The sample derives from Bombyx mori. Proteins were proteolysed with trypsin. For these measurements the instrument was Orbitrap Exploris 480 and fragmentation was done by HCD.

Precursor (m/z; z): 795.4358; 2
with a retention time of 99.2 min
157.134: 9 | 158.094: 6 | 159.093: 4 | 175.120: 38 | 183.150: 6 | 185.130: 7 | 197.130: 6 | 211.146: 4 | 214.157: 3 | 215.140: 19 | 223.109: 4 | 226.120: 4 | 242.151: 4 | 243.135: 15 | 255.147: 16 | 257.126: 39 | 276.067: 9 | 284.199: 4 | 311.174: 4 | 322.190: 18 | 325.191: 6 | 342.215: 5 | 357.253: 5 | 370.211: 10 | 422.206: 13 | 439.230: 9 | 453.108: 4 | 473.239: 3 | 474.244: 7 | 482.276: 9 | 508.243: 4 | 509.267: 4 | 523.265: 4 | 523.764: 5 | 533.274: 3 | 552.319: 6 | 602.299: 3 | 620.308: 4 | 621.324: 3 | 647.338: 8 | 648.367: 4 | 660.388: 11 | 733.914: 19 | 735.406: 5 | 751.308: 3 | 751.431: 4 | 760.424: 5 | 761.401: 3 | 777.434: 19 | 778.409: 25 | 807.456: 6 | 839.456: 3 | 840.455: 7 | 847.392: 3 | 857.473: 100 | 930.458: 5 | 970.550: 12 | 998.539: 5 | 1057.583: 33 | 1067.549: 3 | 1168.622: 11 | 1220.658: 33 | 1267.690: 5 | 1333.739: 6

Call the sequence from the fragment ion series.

The uncharged mass of the precursor at m/z 795.4358 (2+) is 1588.857 Da.

Reading the y ions from the C-terminus, with water plus a proton (19.018) as the start:
y1 175.120: +156.102 = R
y(n) 647.338: +472.218 = residues left unassigned
y(n) 760.424: +113.086 = L/I
y(n) 857.473: +97.049 = P
y(n) 970.550: +113.077 = L/I
y(n) 1220.658: +250.108 = a mass that would fit S + Y
y(n) 1333.739: +113.081 = L/I
Whole peptide (MH+) minus the last y ion: 256.13 = a gap consistent with Q + Q

The b ions, taken from the N-terminus, build up from a proton (1.007):
b(n) 257.126: +256.119 = a gap consistent with Q + Q
b(n) 370.211: +113.085 = L/I
b(n) 533.274: +163.063 = Y
b(n) 620.308: +87.034 = S
b(n) 1057.583: +437.275 = residues left unassigned

Between the cleavages of b 1057.583 and y 647.338, by the precursor mass: 114.05 = a gap consistent with N, or G + G
Between the cleavages of b 1057.583 and y 175.120, by the precursor mass: 358.17 = residues left unassigned

Putting the steps together: [gap 256.119]LYSLPL[gap 114.05][gap 358.17]R. This is not a full sequence. L stands for leucine or isoleucine, which have the same mass.

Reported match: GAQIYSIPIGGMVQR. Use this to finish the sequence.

Gap 256.119 -> GAQ (256.117)
Gap 114.05 -> GG (114.043)
Gap 358.17 -> MVQ (358.167)
Calculated mass 1588.840 Da; observed 1588.857 Da.

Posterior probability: 90%
Labelled peaks: 158.09 y1-NH3; 175.12 y1; 183.15 int(IP-CO); 211.15 int(IP); 214.16 int(QI-CO); 242.15 int(QI); 257.13 b3; 325.19 int(PIGG); 342.22 a4; 370.21 b4; 533.27 b5; 602.30 b6-H2O; 620.31 b6; 647.34 y6; 760.42 y7; 840.46 y8-NH3; 857.47 y8; 970.55 y9; 1057.58 b11; 1220.66 y11; 1333.74 y12